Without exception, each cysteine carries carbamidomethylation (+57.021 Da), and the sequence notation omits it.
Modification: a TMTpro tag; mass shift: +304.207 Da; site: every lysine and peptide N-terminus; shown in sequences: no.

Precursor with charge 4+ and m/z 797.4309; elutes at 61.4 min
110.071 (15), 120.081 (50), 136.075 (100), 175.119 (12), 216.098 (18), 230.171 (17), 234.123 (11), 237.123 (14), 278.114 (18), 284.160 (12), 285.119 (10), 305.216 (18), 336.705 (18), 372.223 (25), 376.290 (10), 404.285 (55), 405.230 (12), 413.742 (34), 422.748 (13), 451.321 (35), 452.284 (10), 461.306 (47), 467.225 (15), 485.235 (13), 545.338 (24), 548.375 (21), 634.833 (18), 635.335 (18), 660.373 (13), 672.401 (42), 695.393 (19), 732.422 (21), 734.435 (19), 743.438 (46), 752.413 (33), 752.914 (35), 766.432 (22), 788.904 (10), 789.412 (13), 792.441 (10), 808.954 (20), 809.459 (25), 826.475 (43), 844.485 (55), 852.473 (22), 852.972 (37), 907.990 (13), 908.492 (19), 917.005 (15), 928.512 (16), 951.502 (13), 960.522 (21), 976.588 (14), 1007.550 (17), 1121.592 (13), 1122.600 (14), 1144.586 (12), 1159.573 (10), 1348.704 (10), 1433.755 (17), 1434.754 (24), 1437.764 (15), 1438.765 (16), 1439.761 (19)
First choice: VGPNATYNFSQSLNANDLANSRPK (90%)
Modified residues: only the fixed ones
Error: +7.2 ppm
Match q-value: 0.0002
From protein: Melanoma-associated antigen D1 (MAGED1, Q9Y5V3)
Protein's organism: Homo sapiens
Observed mass: 3185.694 Da
Order taken from the database: P3-N4, F9-Q11, A15-D17, A19-R22
Fragment matches: 451.321 = y(1)+, 548.375 = y(2)+, 976.588 = y(6)+, 545.338 = y(7)++, 695.393 = y(10)++, 752.413 = y(11)++, 808.954 = y(12)++, 852.473 = y(13)++, 404.285 = b(1)+, 461.306 = b(2)+, 672.401 = b(4)+, 743.438 = b(5)+, 844.485 = b(6)+, 1007.550 = b(7)+, 1121.592 = b(8)+, 907.990 = y(14)-NH3++, 951.502 = y(15)-NH3++, 826.475 = b(6)-H2O+, 376.290 = a(1)+, 216.098 = int(SQ), 278.114 = int(YN), 120.081 = imm F, 136.075 = imm Y, 305.216 = cleaved tag, 752.914 = y(11)++ iso1, 809.459 = y(12)++ iso1, 852.972 = y(13)++ iso1, 908.492 = y(14)-NH3++ iso1, 1122.600 = b(8)+ iso1

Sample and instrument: Sampled organism(s): Homo sapiens. The sample: material: cells. Digested with trypsin. Fragmented by HCD.